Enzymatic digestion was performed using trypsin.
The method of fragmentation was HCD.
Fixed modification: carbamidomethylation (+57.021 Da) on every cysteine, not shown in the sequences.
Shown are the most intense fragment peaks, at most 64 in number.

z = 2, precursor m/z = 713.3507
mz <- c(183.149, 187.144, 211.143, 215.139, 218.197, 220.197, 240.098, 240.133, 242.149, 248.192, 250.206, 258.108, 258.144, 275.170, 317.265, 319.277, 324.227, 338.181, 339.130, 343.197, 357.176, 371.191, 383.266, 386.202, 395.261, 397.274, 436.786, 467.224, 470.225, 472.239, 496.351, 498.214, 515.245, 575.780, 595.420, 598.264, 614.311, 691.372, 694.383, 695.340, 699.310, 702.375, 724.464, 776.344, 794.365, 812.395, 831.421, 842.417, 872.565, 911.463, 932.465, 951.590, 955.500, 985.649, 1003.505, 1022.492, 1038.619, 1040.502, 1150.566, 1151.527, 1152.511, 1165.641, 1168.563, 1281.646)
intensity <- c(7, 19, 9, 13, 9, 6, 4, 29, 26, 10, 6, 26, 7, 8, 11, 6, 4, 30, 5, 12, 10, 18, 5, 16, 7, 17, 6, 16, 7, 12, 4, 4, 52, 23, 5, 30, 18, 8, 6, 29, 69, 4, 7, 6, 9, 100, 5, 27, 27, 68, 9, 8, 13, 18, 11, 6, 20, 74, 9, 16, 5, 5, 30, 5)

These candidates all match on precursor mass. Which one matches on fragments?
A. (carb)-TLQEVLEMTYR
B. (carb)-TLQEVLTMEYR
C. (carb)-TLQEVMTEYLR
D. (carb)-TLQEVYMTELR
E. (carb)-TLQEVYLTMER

B, peptide (carb)-TLQEVLTMEYR. For the b and y ions, the match counts are 11 for A, 13 for B, 9 for C, 9 for D and 9 for E.

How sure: confident, 99%
Peaks accounted for:
338.18: y2
467.22: y3
598.26: y4
699.31: y5
812.40: y6
911.46: y7
1040.50: y8
1168.56: y9
1281.65: y10
258.14: b2
386.20: b3
515.25: b4
614.31: b5
1022.49: y8-H2O
1151.53: y9-NH3
575.78: y9-H2O^2+
240.13: b2-H2O
498.21: b4-NH3
187.14: internal LT-CO
215.14: internal LT
240.10: internal QE-H2O
242.15: internal LQ
258.11: internal QE
357.18: internal QEV
371.19: internal LQE